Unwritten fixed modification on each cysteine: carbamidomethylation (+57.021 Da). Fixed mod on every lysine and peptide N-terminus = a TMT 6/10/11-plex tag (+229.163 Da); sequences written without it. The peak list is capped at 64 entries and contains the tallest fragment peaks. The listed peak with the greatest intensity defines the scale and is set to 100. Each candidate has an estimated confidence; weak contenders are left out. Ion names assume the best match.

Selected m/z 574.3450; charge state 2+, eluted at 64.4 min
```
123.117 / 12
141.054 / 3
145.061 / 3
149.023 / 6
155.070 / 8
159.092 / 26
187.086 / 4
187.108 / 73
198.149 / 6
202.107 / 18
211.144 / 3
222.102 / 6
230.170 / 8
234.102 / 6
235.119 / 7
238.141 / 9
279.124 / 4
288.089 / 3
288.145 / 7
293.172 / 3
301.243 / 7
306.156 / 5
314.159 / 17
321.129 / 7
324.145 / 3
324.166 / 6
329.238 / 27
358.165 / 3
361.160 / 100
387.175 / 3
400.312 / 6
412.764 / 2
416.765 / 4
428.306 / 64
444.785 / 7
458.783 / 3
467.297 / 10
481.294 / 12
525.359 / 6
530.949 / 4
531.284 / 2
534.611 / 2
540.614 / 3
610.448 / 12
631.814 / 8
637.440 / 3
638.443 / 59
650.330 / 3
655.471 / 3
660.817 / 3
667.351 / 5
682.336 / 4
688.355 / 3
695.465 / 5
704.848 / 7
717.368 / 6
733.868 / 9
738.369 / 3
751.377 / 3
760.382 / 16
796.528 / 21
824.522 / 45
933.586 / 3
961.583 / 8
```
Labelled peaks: y2 = 187.108, y3 = 324.166, b1 = 329.238, b2 = 428.306, b3 = 525.359, b4 = 638.443, b5 = 824.522, b6 = 961.583, b6^2 = 481.294, y3-H2O = 306.156, a1 = 301.243, a2 = 400.312, a4 = 610.448, a5 = 796.528, a6 = 933.586, internal PL = 211.144, internal HP = 235.119, internal WH = 324.145, imm W = 159.092, whole tag = 230.170
Putative peptide: VVPLWHPA (confidence 98%)
Cleavages seen: 6 of 7
Species: Homo sapiens
Measured neutral mass: 1146.675 Da
Termini: one end was not made by the enzyme
Residues the ladder does not order: P7-A8

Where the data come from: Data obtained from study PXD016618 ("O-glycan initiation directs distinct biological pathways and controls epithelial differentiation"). Biological source: Homo sapiens. Sample conditions: run type: fraction series; strain: HaCaT; material: keratinocyte cell line; extract: Jacalin lectin enriched desialylated O-glycopeptides; method: TMT10plex, Orbitrap Fusion, HCD/ETD; mixed conditions: wild type, GALNT1 knockout, GALNT2 knockout, GALNT3 knockout (three clones each); fraction: high pH fraction 7. Digestion of the proteins employed trypsin.